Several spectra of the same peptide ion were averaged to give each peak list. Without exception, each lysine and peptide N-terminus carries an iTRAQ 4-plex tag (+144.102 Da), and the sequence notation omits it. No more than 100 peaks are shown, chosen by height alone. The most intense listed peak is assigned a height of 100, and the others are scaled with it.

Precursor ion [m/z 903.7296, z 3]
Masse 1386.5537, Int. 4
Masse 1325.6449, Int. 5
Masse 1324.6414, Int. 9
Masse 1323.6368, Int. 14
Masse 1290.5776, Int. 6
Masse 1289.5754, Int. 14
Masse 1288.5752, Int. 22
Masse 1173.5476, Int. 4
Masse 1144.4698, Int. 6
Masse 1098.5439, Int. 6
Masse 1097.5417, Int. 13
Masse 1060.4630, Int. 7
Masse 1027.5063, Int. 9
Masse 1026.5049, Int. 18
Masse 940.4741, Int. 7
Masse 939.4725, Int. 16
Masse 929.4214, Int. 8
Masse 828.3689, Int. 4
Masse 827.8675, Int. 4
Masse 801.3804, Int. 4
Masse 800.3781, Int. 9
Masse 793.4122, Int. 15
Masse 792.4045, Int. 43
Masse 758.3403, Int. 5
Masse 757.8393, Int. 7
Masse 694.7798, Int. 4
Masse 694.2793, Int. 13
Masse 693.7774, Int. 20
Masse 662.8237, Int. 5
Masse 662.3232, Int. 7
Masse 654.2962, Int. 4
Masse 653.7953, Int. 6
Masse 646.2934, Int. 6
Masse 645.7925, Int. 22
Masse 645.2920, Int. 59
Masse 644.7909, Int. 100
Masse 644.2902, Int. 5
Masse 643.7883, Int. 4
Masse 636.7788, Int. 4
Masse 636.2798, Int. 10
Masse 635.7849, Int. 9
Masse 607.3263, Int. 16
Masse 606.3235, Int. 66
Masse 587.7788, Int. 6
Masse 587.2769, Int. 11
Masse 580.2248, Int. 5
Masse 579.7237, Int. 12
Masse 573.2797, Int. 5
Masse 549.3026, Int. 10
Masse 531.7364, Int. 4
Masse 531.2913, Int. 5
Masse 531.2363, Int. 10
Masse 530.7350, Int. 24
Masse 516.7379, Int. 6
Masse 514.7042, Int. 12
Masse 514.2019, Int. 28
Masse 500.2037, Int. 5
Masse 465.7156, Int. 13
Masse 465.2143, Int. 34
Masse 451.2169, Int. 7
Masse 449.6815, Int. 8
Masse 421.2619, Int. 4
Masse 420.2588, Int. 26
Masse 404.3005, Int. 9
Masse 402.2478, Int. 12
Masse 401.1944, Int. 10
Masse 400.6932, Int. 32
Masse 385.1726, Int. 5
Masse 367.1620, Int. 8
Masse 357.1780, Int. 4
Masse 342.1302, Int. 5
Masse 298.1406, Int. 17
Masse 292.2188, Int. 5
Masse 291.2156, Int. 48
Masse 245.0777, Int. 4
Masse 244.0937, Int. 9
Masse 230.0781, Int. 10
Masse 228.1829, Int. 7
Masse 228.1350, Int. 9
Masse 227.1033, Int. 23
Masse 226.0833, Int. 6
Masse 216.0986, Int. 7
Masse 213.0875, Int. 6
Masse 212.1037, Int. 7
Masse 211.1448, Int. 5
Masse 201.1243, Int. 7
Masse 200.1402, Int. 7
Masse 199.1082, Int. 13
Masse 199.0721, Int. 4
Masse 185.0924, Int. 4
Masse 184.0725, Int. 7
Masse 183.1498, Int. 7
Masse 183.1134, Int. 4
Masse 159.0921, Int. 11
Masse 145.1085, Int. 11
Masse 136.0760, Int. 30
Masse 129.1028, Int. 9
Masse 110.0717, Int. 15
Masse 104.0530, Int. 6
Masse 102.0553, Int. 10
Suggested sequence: S[+79.9663]NSRNDEMLDPEASFWGEEK
Certainty: 50%
Close rivals: SNS[+79.9663]RNDEMLDPEASFWGEEK (prob. 45%)
Same sequence; the site is what is uncertain.
Assignments, assuming the first: 291.2156 -> y1, 420.2588 -> y2, 549.3026 -> y3, 606.3235 -> y4, 792.4045 -> y5, 939.4725 -> y6, 1026.5049 -> y7, 1097.5417 -> y8, 1323.6368 -> y10, 662.3232 -> y10²⁺, 449.6815 -> b6²⁺, 514.2019 -> b7²⁺, 579.7237 -> b8²⁺, 1386.5537 -> b10, 693.7774 -> b10²⁺, 402.2478 -> y2-H2O, 531.2913 -> y3-H2O, 800.3781 -> b6-H3PO4, 400.6932 -> b6-H3PO4²⁺, 929.4214 -> b7-H3PO4, 465.2143 -> b7-H3PO4²⁺, 1060.4630 -> b8-H3PO4, 530.7350 -> b8-H3PO4²⁺, 1173.5476 -> b9-H3PO4, 587.2769 -> b9-H3PO4²⁺, 1288.5752 -> b10-H3PO4, 644.7909 -> b10-H3PO4²⁺, 757.8393 -> b12-H3PO4²⁺, 185.0924 -> internal DP-CO, 199.1082 -> internal PE-CO, 213.0875 -> internal DP, 227.1033 -> internal PE, 230.0781 -> internal ND, 245.0777 -> internal DE, 298.1406 -> internal PEA, 342.1302 -> internal DPE, 385.1726 -> internal PEAS, 102.0553 -> immonium E, 104.0530 -> immonium M, 159.0921 -> immonium W, 145.1085 -> whole tag, 292.2188 -> y1 M+1, 401.1944 -> b6-H3PO4²⁺ M+1, 421.2619 -> y2 M+1, 465.7156 -> b7-H3PO4²⁺ M+1, 514.7042 -> b7²⁺ M+1, 531.2363 -> b8-H3PO4²⁺ M+1, 531.7364 -> b8-H3PO4²⁺ M+2, 580.2248 -> b8²⁺ M+1, 587.7788 -> b9-H3PO4²⁺ M+1, 607.3263 -> y4 M+1, 645.2920 -> b10-H3PO4²⁺ M+1, 645.7925 -> b10-H3PO4²⁺ M+2, 646.2934 -> b10-H3PO4²⁺ M+3, 662.8237 -> y10²⁺ M+1, 694.2793 -> b10²⁺ M+1, 694.7798 -> b10²⁺ M+2, 758.3403 -> b12-H3PO4²⁺ M+1, 793.4122 -> y5 M+1, 801.3804 -> b6-H3PO4 M+1, 940.4741 -> y6 M+1, 1027.5063 -> y7 M+1, 1098.5439 -> y8 M+1, 1289.5754 -> b10-H3PO4 M+1, 1290.5776 -> b10-H3PO4 M+2, 1324.6414 -> y10 M+1, 1325.6449 -> y10 M+2

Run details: The analysed material came from Plasmodium falciparum. Fragmentation used: HCD.